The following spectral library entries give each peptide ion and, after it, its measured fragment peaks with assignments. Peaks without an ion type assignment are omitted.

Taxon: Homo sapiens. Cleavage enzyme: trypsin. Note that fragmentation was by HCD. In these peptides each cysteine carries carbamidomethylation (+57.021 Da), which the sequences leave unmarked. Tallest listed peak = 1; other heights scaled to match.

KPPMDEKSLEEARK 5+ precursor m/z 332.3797
[102.056,0.375][immonium E] [104.054,0.434][immonium M]
[129.103,1.000][y1-H2O] [130.087,0.295][y1-NH3]
[147.114,0.490][y1] [187.630,0.112][y3++]
[209.129,0.357][b2-NH3] [226.156,0.467][b2]
[243.148,0.165][y4-H2O++] [306.182,0.089][b3-NH3]
[307.668,0.217][y5-H2O++] [323.209,0.326][b3]
[344.130,0.111][internal PMD] [374.253,0.284][y3]
[402.213,0.283][y10+++] [416.730,0.186][y7++]
[480.779,0.192][y8++] [503.296,0.396][y4]
[536.299,0.103][y9-H2O++] [602.816,0.108][y10++]
[614.330,0.095][y5-H2O] [632.339,0.299][y5]
[745.423,0.099][y6] [832.457,0.150][y7]
Conf.: confident

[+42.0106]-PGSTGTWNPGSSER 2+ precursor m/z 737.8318
[112.076,0.732][a1] [159.091,0.037][immonium W]
[169.097,0.067][a2] [175.120,0.065][y1]
[179.082,0.206][b2-H2O] [197.092,0.240][b2]
[266.114,0.114][b3-H2O] [284.124,0.157][b3]
[367.162,0.189][b4-H2O] [385.172,0.064][b4]
[424.184,0.136][b5-H2O] [442.194,0.068][b5]
[478.224,0.039][y4] [515.250,0.041][a6]
[525.230,0.201][b6-H2O] [535.249,0.069][y5]
[543.244,0.128][b6] [615.272,0.086][y6-NH3]
[632.301,1.000][y6] [711.309,0.078][b7-H2O]
[729.326,0.111][b7] [746.344,0.480][y7]
[932.423,0.474][y8] [1033.472,0.275][y9]
[1072.493,0.026][y10-H2O] [1073.465,0.025][y10-NH3]
[1090.493,0.437][y10] [1191.538,0.175][y11]
[1278.571,0.288][y12] [1317.578,0.047][y13-H2O]
[1335.592,0.511][y13]
Conf.: confident